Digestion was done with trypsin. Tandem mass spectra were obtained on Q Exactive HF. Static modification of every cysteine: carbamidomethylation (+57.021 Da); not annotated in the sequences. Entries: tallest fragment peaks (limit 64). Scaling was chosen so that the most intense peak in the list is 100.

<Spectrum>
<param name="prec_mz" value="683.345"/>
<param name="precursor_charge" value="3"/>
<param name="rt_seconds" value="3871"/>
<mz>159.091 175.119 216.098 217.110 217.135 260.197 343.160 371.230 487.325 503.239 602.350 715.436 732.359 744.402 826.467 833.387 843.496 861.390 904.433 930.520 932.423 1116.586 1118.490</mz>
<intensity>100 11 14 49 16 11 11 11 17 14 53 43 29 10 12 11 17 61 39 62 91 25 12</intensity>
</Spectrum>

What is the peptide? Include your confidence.
SRMQTQEAWSQIDVQLK
Reliability: very strong, 99%

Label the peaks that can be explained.
260.197 y2, 487.325 y4, 602.350 y5, 715.436 y6, 843.496 y7, 930.520 y8, 503.239 b4, 861.390 b7, 932.423 b8, 1118.490 b9, 371.230 y3-NH3, 826.467 y7-NH3, 904.433 a8, 216.098 internal SQ, 343.160 internal DVQ, 159.091 Imm-W

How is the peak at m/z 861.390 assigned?
The ion observed at m/z 861.390 is b7. It represents the first 7 residues (SRMQTQE), charge 1+.